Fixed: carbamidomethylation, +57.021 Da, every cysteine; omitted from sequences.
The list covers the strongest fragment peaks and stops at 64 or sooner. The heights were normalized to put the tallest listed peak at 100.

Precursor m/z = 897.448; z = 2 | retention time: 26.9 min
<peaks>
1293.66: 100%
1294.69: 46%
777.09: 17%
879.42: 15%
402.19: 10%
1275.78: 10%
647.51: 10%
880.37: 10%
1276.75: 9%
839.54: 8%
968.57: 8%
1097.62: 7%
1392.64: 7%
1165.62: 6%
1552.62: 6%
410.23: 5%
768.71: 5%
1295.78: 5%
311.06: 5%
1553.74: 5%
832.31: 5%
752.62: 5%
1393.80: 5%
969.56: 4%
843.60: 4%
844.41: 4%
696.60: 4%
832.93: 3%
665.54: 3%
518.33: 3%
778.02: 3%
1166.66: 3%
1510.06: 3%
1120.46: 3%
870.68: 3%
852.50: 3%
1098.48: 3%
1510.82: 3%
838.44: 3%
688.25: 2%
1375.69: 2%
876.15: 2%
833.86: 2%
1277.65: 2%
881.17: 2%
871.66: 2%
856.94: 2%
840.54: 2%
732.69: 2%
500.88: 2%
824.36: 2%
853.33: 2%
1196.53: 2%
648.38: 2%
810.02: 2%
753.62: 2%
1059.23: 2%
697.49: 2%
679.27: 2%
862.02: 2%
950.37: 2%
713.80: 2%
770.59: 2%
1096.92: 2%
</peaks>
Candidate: IQCVPVEESSFTNRK
Reliability: 0.99
Modified residues: only the fixed ones
Formula: C76H124N22O26S
Monoisotopic mass: 1792.8778 Da
Matched intensity: 59%
Bond coverage: 9 of 14
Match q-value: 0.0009
Observed mass: 1792.881 Da
Order taken from the database: I1-Q2, P5-V6, T12-K15
Identified fragments: y11 = 1293.66, y11+i = 1294.69, y13²⁺ = 777.09, b3 = 402.19, y11-H2O = 1275.78, y11²⁺ or y5-H2O = 647.51, y7 = 839.54, y8 = 968.57, y9 = 1097.62, y6 = 752.62, y8+i = 969.56, y5 = 665.54, y4 = 518.33, y9+i = 1098.48, y12-NH3 = 1375.69, y7+i = 840.54, y6+i = 753.62

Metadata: The sample: organism: Thraustochytrium sp; strain: ATCC 26185; material: cells; treatment: NaCl 0 g/L. The sample was digested using trypsin. Fragment ions were generated by CID. Fragments were measured at unit resolution, so match them within 0.5 m/z.